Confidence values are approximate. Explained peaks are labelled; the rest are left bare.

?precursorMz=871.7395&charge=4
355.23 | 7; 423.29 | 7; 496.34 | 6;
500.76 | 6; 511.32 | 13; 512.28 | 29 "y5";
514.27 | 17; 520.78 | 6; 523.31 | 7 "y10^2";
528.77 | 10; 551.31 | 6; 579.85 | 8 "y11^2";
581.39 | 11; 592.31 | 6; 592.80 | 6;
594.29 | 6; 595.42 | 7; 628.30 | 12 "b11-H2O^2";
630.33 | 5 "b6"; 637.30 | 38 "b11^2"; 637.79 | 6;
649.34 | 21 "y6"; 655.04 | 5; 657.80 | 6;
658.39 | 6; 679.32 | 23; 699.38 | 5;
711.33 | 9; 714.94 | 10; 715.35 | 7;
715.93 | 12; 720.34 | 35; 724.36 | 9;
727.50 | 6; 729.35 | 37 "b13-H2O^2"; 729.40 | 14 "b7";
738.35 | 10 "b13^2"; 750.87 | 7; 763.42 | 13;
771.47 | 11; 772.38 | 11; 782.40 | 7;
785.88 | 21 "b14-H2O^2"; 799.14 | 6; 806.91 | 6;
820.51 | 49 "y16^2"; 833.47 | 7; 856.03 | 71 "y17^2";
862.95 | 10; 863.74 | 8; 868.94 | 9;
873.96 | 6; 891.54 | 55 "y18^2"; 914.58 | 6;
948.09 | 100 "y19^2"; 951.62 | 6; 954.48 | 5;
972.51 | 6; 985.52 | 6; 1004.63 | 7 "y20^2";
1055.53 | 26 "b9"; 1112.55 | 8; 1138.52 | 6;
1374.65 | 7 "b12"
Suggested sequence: LGTRAMVYYMSTTIIAAVLGVILVLAIHPGNPK as its M+1 isotope [tentative, 40%]; something else [tentative, 60%]
Observed mass: 3482.929 Da (M+1 peak)

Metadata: The sample derives from Rattus norvegicus. The sample: strain: Sprague-Dawley; material: dorsal hippocampus CA1; extract: K27 polyubiquitin immunoprecipitation; sex: female. The peptides result from digestion with trypsin. Measured on Bruker Daltonics timsTOF series.